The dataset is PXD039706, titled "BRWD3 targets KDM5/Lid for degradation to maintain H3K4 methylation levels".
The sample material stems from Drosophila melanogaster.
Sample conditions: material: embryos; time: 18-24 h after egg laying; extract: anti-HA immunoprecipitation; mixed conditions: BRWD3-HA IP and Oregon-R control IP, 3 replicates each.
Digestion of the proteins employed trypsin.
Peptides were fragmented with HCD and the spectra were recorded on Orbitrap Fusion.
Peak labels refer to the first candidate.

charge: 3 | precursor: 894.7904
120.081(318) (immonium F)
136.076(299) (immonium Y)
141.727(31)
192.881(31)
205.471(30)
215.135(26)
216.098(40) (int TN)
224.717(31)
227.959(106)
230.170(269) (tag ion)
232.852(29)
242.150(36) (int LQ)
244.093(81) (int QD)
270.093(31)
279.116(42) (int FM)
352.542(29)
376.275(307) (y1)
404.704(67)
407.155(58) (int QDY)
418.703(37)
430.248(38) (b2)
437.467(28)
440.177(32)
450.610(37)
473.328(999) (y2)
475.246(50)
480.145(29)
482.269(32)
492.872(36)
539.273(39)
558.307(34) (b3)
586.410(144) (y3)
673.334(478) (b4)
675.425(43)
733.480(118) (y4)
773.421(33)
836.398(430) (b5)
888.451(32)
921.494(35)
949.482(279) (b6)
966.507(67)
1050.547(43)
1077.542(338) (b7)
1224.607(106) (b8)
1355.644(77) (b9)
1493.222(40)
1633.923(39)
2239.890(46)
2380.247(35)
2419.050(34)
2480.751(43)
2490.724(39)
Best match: [TMT6plex]-EAQDYLQFMSTNEYFLPK[TMT6plex]
How sure: confident
Formula: C118[13C]8H186N24[15N]2O36S
Monoisotopic mass: 2681.3453 Da
Backbone bonds with an ion: 12 of 17
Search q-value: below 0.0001
Measured neutral mass: 2681.349 Da
Order taken from the database: E1-A2, S10-Y14